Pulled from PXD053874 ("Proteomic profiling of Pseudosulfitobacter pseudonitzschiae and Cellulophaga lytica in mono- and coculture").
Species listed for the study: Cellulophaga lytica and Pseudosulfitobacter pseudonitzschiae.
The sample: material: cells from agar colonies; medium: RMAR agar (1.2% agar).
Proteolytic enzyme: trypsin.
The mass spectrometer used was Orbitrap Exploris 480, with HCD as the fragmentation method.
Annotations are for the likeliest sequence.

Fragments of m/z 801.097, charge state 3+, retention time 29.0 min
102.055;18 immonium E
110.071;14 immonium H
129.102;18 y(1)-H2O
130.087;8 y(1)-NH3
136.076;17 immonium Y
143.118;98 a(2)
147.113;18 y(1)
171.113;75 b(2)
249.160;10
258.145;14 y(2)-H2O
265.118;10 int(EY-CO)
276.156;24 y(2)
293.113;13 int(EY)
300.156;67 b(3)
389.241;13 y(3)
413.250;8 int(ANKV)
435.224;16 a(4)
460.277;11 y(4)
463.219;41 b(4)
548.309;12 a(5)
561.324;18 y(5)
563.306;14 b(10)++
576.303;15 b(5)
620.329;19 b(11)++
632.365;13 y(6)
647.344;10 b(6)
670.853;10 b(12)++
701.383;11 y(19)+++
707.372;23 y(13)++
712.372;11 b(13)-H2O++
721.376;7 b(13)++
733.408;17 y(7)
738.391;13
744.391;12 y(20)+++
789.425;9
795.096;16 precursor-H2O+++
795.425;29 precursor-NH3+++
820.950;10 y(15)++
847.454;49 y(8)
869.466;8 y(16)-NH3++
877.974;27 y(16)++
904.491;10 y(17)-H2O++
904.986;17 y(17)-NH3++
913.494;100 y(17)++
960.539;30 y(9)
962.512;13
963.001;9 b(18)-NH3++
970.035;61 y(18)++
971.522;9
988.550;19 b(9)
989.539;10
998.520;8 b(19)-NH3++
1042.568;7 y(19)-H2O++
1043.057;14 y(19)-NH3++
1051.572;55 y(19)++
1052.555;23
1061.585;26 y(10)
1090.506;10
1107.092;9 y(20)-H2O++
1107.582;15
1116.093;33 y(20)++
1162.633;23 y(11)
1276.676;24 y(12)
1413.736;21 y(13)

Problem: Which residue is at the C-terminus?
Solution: Lysine [K].

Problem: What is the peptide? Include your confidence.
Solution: GLEYIANKVHNTTINTATAIEK
Conf.: secure